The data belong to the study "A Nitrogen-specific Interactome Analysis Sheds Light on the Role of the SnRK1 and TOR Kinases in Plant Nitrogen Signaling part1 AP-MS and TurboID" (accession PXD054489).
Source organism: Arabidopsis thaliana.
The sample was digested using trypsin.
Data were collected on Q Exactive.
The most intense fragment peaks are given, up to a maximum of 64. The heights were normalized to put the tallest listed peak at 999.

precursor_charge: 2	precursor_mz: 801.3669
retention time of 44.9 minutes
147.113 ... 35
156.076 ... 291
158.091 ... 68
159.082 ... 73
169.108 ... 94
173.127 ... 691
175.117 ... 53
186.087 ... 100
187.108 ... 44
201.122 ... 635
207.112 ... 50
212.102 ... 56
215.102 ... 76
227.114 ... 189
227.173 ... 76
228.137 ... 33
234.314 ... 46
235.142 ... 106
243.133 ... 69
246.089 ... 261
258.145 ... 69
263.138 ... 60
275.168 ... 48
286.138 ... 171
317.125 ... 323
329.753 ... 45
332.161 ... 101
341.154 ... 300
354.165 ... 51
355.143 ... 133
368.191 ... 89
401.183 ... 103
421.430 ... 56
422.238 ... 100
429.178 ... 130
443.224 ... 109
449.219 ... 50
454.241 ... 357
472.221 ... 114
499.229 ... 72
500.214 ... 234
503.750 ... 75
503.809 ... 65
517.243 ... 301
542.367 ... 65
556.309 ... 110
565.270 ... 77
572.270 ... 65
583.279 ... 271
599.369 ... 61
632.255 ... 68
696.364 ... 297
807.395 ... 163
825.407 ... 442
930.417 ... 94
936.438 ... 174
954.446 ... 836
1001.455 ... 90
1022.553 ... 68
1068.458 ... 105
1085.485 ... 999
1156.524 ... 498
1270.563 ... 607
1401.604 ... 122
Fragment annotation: 156.08 = y1; 227.11 = y2; 341.15 = y3; 454.24 = y4; 583.28 = y5; 696.36 = y6; 825.41 = y7; 954.45 = y8; 1085.49 = y9; 1156.52 = y10; 1270.56 = y11; 1401.60 = y12; 201.12 = b2; 332.16 = b3; 517.24 = b5; 565.27 = y5-H2O; 807.40 = y7-H2O; 936.44 = y8-H2O; 1068.46 = y9-NH3; 429.18 = b4-NH3; 499.23 = b5-H2O; 500.21 = b5-NH3; 173.13 = a2; 158.09 = int(NA-CO); 186.09 = int(NA); 243.13 = int(EL); 246.09 = int(MN); 317.13 = int(MNA)
Best match: SLMNAMEELELNAH
Certainty: very high
Intensity explained: 76%
Bonds covered: 12 of 13
Observed mass: 1600.719 Da
Cleavage: one end was not made by the enzyme
Order taken from the database: S1-L2